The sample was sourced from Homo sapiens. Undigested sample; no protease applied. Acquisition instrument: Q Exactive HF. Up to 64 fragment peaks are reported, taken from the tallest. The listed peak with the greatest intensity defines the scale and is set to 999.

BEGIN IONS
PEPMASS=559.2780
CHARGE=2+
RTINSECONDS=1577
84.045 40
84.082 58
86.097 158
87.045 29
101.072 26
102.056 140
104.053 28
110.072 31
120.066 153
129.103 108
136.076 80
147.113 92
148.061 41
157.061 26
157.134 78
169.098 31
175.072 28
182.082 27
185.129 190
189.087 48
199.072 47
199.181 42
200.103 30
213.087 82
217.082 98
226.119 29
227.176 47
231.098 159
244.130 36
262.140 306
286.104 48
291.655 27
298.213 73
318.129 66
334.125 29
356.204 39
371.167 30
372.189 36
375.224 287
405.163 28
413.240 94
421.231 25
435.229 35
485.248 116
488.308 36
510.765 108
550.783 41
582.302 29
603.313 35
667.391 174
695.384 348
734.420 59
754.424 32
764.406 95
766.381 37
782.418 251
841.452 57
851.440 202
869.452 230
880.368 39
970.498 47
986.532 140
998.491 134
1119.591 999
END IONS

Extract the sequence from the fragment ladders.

Precursor m/z 559.2780 at 2+ works out to 1116.541 Da neutral mass.

Reading the b ions from the N-terminus, with a proton (1.007) as the start:
b2 200.103: +199.096 = a gap (could be A + Q, in either order)
b3 356.204: +156.101 = R
b4 485.248: +129.044 = E
b5 582.302: +97.054 = P
b6 695.384: +113.082 = L/I
b7 782.418: +87.034 = S
b8 869.452: +87.034 = S
b9 998.491: +129.039 = E
Beyond the last b ion, up to the whole peptide (MH+, less water): 101.05 = T

Putting the steps together: [gap 199.096]REPLSSET. This is not a full sequence. Each L may be isoleucine.

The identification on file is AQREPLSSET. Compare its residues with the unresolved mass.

199.096 = AQ (calculated 199.096)
Calculated mass 1116.541 Da; observed 1116.541 Da.

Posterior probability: 0.99
Peak identities: {"695.384": "b6", "782.418": "b7", "869.452": "b8", "851.440": "b8-H2O", "667.391": "a6", "231.098": "y2-H2O", "86.097": "L/I immonium", "120.066": "y1", "102.056": "y1-H2O", "998.491": "b9", "485.248": "b4", "764.406": "b7-H2O", "318.129": "y3-H2O", "841.452": "a8", "970.498": "a9", "84.045": "E-H2O immonium", "356.204": "b3", "435.229": "b8 2+", "754.424": "a7", "200.103": "b2", "582.302": "b5", "405.163": "y4-H2O", "291.655": "b5 2+", "101.072": "Q immonium"}